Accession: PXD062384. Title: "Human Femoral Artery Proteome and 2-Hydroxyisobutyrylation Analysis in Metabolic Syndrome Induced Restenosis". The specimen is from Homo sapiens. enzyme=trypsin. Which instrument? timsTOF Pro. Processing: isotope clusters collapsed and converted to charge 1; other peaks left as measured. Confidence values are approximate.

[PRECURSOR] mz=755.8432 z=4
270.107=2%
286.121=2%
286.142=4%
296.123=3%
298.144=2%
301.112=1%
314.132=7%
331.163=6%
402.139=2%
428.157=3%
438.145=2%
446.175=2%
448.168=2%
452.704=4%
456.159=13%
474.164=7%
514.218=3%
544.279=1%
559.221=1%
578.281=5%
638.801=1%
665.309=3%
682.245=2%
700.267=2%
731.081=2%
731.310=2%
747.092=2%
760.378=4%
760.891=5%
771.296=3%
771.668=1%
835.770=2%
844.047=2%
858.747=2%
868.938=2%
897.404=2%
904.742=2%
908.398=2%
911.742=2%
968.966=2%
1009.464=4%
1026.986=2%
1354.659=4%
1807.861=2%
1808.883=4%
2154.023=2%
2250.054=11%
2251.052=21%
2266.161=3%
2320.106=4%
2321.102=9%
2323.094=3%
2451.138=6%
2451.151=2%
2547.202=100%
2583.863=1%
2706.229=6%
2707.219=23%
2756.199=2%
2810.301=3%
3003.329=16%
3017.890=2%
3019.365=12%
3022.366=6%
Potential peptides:
  (+26.02)-EGTC(+57.02)PEAPTDEC(+57.02)KPVKWC(+57.02)ALSHHER	tentative, 40%
Fragment ions:
a3 286.142
b3-H2O 296.123
b3 314.132
b4-H2O 456.159
b4 474.164
y4 578.281
y5 665.309
b6-H2O 682.245
b6 700.267
y12²⁺ 760.378
b7 771.296
y15²⁺ 968.966
y8 1009.464
y14 1807.861
y18 2250.054
y18 M+1 2251.052
y19 2321.102
y21 2547.202
y22 2707.219